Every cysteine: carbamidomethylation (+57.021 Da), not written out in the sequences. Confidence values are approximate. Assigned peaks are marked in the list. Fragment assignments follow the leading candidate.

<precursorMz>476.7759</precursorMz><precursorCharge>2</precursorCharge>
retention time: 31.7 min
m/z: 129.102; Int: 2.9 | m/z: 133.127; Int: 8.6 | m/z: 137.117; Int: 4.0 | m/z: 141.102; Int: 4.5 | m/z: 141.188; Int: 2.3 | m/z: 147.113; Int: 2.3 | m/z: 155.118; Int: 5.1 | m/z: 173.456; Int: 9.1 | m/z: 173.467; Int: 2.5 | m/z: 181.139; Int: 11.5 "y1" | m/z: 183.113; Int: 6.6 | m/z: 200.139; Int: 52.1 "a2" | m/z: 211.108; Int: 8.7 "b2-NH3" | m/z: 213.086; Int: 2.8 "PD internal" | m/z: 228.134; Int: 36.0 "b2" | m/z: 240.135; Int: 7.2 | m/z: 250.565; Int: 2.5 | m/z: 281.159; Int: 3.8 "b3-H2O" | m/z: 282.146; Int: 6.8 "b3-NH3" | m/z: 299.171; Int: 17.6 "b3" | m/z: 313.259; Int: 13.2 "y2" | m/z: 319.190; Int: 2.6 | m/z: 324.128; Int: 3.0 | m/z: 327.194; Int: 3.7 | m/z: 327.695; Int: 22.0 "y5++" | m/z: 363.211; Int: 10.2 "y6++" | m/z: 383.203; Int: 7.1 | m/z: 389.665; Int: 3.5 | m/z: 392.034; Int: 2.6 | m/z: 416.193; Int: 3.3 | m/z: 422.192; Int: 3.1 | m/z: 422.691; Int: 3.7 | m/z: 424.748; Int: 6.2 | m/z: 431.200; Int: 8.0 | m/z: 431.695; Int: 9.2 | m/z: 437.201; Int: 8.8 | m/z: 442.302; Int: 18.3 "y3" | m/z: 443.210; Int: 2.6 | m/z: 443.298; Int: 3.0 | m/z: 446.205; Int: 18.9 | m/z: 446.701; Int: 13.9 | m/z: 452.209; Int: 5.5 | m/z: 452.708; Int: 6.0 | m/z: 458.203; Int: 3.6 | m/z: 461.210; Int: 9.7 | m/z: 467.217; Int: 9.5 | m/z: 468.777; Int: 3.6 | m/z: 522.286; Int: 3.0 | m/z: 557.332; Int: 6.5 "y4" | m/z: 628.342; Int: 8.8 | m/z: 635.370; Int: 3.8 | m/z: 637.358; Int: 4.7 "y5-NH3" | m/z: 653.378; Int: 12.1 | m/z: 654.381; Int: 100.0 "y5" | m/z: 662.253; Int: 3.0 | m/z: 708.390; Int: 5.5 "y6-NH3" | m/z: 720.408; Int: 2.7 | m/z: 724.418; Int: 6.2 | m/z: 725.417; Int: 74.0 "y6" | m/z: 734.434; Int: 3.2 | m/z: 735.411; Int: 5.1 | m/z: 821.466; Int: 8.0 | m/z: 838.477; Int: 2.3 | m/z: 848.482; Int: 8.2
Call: NLAPDEK[Label:2H(4)]R[Label:13C(6)]
Probability: 99%
Mods: a SILAC label on K7 and a heavy SILAC label on R8
Theoretical neutral mass: 951.5383 Da
Intensity explained: 60%
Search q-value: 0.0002
Protein: Luc7-like protein 3 (LUC7L3, O95232)

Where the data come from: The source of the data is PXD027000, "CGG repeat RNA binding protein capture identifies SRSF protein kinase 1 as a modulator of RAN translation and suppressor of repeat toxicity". The sample under study is from Homo sapiens. The study captures proteins bound to CGG repeat RNA inside cells to find regulators of repeat-associated non-AUG (RAN) translation in FXTAS. HEK293T cells were SILAC-labelled, with light cells expressing a PP7-tagged AUG-nLuc control RNA, medium cells a CGG100 repeat RNA and heavy cells a GGGGCC70 repeat RNA. Tagged RNAs were pulled down via FLAG-tagged PP7 coat protein under basal conditions or after thapsigargin-induced stress, in two independent experiments. The peptides result from digestion with trypsin. Fragmentation by HCD; spectra measured on Orbitrap Fusion.